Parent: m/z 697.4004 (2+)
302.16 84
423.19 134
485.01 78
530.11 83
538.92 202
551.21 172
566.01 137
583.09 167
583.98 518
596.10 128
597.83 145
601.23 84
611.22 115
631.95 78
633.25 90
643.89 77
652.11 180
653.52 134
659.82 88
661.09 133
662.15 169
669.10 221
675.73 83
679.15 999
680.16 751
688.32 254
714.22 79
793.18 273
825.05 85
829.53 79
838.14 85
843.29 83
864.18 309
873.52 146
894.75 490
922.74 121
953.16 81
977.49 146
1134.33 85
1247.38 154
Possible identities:
1) TTTLLALEQYLK [almost certain, 99%]
Mods: none
Precursor mass error: -0.1 ppm
Explained intensity: 31%
Precursor neutral mass: 1392.786 Da
Order not shown by the fragments: T3-L4
Explained peaks: 423.19: y3, 551.21: y4, 793.18: y6, 864.18: y7, 977.49: y8, 596.10: y10++, 530.11: b5, 601.23: b6, 714.22: b7, 843.29: b8, 1134.33: b10, 1247.38: b11, 662.15: y5-H2O, 583.09: b6-H2O, 688.32: precursor-H2O++

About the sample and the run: Digestion protease: trypsin. The instrument was Orbitrap Fusion Lumos, and the fragmentation method was CID. MS2 resolution: low (0.5 m/z tolerance).